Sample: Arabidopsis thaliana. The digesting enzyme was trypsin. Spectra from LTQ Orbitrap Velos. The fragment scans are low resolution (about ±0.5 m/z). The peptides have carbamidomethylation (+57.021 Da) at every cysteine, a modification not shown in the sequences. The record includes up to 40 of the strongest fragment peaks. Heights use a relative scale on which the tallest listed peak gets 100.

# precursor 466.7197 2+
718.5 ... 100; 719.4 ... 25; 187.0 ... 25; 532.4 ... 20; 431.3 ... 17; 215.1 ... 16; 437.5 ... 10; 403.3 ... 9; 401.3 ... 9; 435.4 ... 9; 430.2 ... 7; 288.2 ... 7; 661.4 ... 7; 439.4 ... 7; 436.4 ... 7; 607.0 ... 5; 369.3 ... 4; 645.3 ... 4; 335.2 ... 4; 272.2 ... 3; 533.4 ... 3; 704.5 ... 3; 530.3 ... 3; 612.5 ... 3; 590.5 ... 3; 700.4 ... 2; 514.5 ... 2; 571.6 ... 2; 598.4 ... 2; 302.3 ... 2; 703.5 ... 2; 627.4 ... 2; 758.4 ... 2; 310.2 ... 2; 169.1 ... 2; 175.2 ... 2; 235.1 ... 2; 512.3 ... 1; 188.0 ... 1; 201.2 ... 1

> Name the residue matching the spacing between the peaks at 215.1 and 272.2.
The gap is 57.1, which matches glycine (G), residue mass 57.0.

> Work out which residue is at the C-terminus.
It is arginine (R).

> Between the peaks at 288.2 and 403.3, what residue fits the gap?
Spacing 115.1 -> aspartate (D), residue mass 115.0.

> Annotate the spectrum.
y1	175.2
y2	288.2
y3	403.3
y4	532.4
y5	661.4
y6	718.5
b2	215.1
b3	272.2
b4	401.3
b5	530.3
b6	645.3
b7	758.4
y4-H2O	514.5
y6-H2O	700.4
a2	187.0
y4 isotope	533.4
y6 isotope	719.4

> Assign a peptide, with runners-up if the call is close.
DVGEEDLR
Estimated probability: 99%

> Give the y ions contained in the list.
y1, y2, y3, y4, y5 and y6.

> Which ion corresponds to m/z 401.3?
The signal at m/z 401.3 corresponds to b4, namely the first 4 residues (DVGE), charge 1+.

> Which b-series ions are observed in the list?
b2, b3, b4, b5, b6 and b7.